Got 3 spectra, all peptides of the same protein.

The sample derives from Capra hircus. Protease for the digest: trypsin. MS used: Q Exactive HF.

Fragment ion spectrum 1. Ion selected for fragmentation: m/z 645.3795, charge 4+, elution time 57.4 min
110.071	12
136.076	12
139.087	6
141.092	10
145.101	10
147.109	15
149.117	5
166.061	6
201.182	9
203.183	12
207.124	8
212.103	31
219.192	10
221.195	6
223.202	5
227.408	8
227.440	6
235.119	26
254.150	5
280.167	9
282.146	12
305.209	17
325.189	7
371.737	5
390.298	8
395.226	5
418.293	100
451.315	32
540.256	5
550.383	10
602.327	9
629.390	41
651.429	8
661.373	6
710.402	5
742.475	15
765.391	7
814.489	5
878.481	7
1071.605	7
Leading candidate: [+304.2054]-IPNILSAFPHLQEYTVK[+304.2054]
Chance of being right: 0.90
Other candidates: none in contention
Peaks accounted for: 451.315: y1 | 550.383: y2 | 651.429: y3 | 814.489: y4 | 1071.605: y6 | 661.373: y8(2+) | 418.293: b1 | 629.390: b3 | 742.475: b4 | 390.298: a1 | 207.124: internal PH-CO | 212.103: internal PN | 235.119: internal PH | 110.071: immonium H | 136.076: immonium Y | 305.209: intact tag

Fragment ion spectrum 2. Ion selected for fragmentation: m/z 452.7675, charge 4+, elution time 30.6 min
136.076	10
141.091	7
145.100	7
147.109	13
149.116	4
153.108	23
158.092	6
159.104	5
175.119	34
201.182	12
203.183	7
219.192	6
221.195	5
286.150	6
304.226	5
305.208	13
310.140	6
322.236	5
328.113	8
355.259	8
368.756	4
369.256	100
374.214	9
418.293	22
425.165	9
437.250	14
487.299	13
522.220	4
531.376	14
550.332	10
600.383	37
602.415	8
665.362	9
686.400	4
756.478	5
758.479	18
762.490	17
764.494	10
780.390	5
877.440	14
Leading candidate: [+304.2054]-K[+304.2054]PPPDDIYVR
Chance of being right: 0.99
Other candidates: none in contention
Peaks accounted for: 175.119: y1 | 437.250: y3 | 550.332: y4 | 665.362: y5 | 780.390: y6 | 877.440: y7 | 369.256: b1(2+) | 686.400: b7(2+) | 158.092: y1-NH3 | 310.140: internal PPD | 328.113: internal PDD | 425.165: internal PPDD | 522.220: internal PPPDD | 136.076: immonium Y

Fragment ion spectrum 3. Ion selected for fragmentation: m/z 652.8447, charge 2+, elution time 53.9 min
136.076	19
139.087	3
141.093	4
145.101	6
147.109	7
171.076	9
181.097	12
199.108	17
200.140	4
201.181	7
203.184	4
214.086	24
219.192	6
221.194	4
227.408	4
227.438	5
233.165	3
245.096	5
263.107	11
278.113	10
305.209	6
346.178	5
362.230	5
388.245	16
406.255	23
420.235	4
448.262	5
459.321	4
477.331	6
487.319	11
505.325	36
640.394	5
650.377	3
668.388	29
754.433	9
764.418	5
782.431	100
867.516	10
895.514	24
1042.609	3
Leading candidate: [+304.2054]-TVYNIFM[+15.9949]P
Chance of being right: 0.99
Other candidates: none in contention
Peaks accounted for: 263.107: y2 | 406.255: b1 | 505.325: b2 | 668.388: b3 | 782.431: b4 | 895.514: b5 | 199.108: y2-CH4SO | 245.096: y2-H2O | 487.319: b2-H2O | 650.377: b3-H2O | 764.418: b4-H2O | 477.331: a2 | 640.394: a3 | 754.433: a4 | 867.516: a5 | 278.113: internal YN | 136.076: immonium Y | 305.209: intact tag

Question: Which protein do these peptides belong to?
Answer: glutathione transferase (GSTA4, A0A452EXA4).

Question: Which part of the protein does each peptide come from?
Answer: IPNILSAFPHLQEYTVK (171-187), KPPPDDIYVR (205-214), TVYNIFMP (215-222).

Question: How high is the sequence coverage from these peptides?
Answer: The protein has 222 residues and they cover 35 of them (16%).